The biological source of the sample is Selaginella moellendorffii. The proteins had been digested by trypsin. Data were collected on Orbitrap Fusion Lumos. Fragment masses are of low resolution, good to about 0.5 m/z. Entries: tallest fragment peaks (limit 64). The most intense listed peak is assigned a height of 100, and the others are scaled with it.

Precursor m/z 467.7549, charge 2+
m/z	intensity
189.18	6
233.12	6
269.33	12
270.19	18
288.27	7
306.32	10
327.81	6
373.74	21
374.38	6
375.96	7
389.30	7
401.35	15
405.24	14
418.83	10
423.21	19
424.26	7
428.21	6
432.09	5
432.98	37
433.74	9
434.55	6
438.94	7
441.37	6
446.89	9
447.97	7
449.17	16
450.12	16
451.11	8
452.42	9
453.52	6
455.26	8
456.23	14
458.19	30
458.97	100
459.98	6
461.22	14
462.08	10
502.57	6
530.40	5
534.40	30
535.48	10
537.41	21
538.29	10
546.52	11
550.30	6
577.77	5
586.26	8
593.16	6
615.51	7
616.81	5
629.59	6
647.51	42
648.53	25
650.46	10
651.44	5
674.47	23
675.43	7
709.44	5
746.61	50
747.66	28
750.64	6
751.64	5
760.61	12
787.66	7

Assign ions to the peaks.
306.32 [y2 +MR], 405.24 [y3 +V], 534.40 [y4 +E], 647.51 [y5 +L], 746.61 [y6 +V], 189.18 [b2 +ST], 401.35 [b4 +VL], 530.40 [b5 +E], 760.61 [b7 +VM], 270.19 [b3-H2O], 458.97 [precursor-H2O²⁺], 535.48 [y4 isotope], 747.66 [y6 isotope]

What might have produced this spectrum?
STVLEVMR
ID confidence: secure
Next best: none